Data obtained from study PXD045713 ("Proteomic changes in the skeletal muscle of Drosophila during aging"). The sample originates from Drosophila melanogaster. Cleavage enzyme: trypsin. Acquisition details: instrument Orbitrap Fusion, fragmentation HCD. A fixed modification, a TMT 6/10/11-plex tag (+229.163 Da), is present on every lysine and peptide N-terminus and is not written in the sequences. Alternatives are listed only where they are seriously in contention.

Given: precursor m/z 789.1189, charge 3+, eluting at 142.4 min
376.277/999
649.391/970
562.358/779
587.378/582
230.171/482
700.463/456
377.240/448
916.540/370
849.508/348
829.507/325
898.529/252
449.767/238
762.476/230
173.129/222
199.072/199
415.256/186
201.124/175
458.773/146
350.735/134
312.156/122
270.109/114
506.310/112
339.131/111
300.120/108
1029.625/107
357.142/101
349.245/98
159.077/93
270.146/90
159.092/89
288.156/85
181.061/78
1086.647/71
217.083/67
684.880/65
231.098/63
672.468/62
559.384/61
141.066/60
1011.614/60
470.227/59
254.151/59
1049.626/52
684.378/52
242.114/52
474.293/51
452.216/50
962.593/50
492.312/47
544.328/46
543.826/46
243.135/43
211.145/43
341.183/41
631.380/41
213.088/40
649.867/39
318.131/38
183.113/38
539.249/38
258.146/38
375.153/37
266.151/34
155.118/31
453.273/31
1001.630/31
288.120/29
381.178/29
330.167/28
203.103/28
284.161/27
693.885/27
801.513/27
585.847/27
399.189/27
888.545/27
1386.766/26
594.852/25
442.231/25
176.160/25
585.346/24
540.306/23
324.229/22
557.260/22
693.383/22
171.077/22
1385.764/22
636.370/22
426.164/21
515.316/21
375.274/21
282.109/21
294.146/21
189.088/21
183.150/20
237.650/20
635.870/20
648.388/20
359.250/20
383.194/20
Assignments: 376.277 -> y1, 562.358 -> y2, 649.391 -> y3, 762.476 -> y4, 849.508 -> y5, 962.593 -> y6, 1049.626 -> y7, 377.240 -> b1, 474.293 -> b2, 587.378 -> b3, 700.463 -> b4, 829.507 -> b5, 916.540 -> b6, 1029.625 -> b7, 1086.647 -> b8, 359.250 -> y1-17, 631.380 -> y3-18, 898.529 -> b6-18, 1011.614 -> b7-18, 1385.764 -> b11-18, 349.245 -> a1, 559.384 -> a3, 672.468 -> a4, 801.513 -> a5, 888.545 -> a6, 1001.630 -> a7, 141.066 -> internal GT-18, 159.077 -> internal GT, 173.129 -> internal SI-28, 183.113 -> internal SI-18, 183.150 -> internal PL-28, 189.088 -> internal ES-28, 199.072 -> internal ES-18, 201.124 -> internal SI, 203.103 -> internal TE-28, 211.145 -> internal PL, 213.088 -> internal TE-18, 217.083 -> internal ES, 231.098 -> internal TE, 243.135 -> internal IE, 258.146 -> internal SIG, 270.109 -> internal GTE-18, 270.146 -> internal SLS-18, 288.120 -> internal GTE, 288.156 -> internal SLS, 300.120 -> internal TES-18, 312.156 -> internal IES-18, 318.131 -> internal TES, 324.229 -> internal PLI, 330.167 -> internal IES, 375.153 -> internal GTES, 453.273 -> internal PLIE, 540.306 -> internal PLIES, 159.092 -> W immonium, 230.171 -> cleaved tag, 1386.766 -> b11-18 isotope
Plausible peptides:
- FPLIESIGTESLSLSWK (confident, 99%)
Theoretical neutral mass: 2364.3346 Da | Mass error: +0.1 ppm | Share of listed intensity explained: 80% | Protein match: Bent, isoform F (bt, D1YSG0) | Protein's organism: Drosophila melanogaster | Observed mass: 2364.335 Da